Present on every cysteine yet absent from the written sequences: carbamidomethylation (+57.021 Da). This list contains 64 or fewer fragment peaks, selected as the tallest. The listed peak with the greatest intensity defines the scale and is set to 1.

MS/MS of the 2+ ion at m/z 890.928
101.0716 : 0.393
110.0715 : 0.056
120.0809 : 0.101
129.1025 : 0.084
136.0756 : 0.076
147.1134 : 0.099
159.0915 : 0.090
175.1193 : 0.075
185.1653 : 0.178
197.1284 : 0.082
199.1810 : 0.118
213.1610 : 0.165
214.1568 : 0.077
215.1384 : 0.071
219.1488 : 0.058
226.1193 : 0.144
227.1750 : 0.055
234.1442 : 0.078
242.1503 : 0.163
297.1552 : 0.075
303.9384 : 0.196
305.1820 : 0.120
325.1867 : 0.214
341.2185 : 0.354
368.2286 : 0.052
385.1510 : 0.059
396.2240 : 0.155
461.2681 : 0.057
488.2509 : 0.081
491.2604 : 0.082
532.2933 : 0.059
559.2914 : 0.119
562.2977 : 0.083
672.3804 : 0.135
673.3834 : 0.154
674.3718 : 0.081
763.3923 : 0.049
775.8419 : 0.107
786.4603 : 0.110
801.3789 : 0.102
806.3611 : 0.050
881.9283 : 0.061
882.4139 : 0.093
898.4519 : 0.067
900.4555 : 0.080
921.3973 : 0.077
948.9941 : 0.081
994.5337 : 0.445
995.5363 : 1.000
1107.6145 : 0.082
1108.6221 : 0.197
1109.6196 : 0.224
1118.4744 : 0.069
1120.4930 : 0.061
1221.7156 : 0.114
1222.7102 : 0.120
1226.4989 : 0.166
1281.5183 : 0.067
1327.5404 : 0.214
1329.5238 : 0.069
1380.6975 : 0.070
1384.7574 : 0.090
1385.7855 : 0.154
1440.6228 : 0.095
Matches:
1. VLQLTSW[Dioxidation]DEDAWASK, probability 80%
Interpreted peaks:
101.07,imm. Q
129.10,y1-H2O
147.11,y1
159.09,imm. W
185.17,a2
213.16,b2
234.14,y2
305.18,y3
341.22,b3
491.26,y4
562.30,y5
775.84,y13-H2O++
806.36,y7
881.93,precursor-H2O++
882.41,precursor-NH3++
921.40,y8
1226.50,y10
1327.54,y11
1440.62,y12

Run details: The sample originates from Mus musculus. Digest: trypsin. Instrument: Q Exactive HF-X; fragmentation: HCD.